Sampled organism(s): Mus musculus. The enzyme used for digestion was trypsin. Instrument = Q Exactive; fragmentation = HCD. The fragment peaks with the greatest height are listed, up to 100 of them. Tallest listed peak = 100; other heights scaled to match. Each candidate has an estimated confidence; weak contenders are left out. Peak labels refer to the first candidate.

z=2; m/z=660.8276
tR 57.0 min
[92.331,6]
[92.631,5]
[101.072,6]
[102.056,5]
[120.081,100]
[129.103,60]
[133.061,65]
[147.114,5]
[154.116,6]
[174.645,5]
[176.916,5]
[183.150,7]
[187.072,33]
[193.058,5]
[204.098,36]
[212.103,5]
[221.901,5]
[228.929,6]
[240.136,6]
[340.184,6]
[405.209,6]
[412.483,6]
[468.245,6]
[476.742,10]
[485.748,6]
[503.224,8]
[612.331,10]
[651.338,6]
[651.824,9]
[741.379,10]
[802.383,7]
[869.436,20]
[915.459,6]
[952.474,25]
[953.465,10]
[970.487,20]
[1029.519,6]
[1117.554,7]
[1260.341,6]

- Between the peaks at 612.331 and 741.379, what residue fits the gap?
  Between the peaks lies a gap of 129.048, matching glutamate (E), for which the residue mass is 129.043.

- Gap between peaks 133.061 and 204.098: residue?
  Between the peaks lies a gap of 71.037, matching alanine (A), for which the residue mass is 71.037.

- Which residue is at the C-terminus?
  The residue is asparagine (N).

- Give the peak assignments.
  Q immonium (101.07), E immonium (102.06), F immonium (120.08), y1 (133.06), y2-17 (187.07), y2 (204.10), internal PLEQ (468.25), b9-18(2+) (476.74), b9(2+) (485.75), b6 (612.33), p-18(2+) (651.82), b7 (741.38), b8 (869.44), b9-18 (952.47), b9-17 (953.47), b9 (970.49), b10 (1117.55)

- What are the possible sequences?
    GSEKPLEQTFAN	firm